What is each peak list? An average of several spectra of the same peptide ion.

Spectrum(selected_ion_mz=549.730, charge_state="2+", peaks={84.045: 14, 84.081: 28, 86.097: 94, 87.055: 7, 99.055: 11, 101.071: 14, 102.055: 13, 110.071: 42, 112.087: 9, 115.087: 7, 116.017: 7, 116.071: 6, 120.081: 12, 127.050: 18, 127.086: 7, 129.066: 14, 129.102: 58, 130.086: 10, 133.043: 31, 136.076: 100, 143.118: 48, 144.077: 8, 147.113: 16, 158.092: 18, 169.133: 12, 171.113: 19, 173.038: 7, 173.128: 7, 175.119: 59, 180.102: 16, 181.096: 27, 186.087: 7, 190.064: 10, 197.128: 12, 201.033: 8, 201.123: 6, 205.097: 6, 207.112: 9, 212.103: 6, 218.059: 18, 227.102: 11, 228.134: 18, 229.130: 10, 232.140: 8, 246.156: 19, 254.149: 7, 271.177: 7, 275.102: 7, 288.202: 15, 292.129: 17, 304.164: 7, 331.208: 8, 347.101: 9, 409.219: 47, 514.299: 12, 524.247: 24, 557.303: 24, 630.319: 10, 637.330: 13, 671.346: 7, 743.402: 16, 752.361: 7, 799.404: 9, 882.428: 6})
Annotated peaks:
175.119,y1 +R
246.156,y2 +A
409.219,y3 +Y
524.247,y4 +N[+0.9840]
637.330,y5 +L
752.361,y6 +D
218.059,b2 +C[+57.0215]G
347.101,b3 +E
158.092,y1-NH3
229.130,y2-NH3
133.043,a1
190.064,a2
84.045,imm E-H2O
86.097,imm L/I
102.055,imm E
112.087,imm R-NH3
136.076,imm Y
ID: C[+57.0215]GEDLN[+0.9840]YAR
Confidence: 99%
Formula: C44H67N13O18S
Monoisotopic mass: 1097.4448 Da
Intensity explained: 44%
From protein: Pyruvate kinase II (pykA, P21599)
Stretches of unproven order: C1-G2

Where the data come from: The sample originates from Escherichia coli. For these spectra the fragmentation method was HCD.